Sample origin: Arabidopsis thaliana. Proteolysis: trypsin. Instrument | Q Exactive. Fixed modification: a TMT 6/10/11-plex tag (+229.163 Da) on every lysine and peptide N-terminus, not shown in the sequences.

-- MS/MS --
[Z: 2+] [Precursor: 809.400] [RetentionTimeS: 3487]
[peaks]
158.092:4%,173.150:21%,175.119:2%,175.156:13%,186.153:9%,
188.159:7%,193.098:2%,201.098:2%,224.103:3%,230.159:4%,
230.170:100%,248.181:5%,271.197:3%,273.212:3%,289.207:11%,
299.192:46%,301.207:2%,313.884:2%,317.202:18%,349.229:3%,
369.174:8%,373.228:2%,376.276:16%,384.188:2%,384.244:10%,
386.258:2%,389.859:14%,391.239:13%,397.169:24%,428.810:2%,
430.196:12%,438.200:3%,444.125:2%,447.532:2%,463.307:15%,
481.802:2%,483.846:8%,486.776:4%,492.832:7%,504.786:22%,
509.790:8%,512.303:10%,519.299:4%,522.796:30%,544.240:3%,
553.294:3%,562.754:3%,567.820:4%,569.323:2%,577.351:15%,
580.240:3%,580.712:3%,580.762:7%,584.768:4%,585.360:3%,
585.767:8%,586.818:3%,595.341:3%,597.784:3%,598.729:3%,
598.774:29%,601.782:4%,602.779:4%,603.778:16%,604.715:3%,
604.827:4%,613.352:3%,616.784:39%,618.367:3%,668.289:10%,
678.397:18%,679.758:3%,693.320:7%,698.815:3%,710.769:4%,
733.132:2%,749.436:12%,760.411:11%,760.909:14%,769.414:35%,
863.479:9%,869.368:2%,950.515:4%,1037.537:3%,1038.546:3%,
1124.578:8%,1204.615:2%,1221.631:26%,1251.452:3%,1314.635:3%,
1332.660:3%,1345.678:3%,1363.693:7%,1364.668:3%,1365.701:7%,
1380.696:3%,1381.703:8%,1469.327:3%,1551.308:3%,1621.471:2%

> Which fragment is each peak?
376.276  y1
463.307  y2
577.351  y3
678.397  y4
749.436  y5
863.479  y6
950.515  y7
1037.537  y8
1124.578  y9
1221.631  y10
397.169  b1
668.289  b4
869.368  b6
1204.615  y10-NH3
369.174  a1
760.411  parent-H3PO4++
544.240  internal-PSSSNA
230.170  cleaved tag
760.909  parent-H3PO4++ 13C
1038.546  y8 13C

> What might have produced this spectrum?
S[Phospho]PSSSNATNSK
Probability correct: 99%
Other possibilities: none close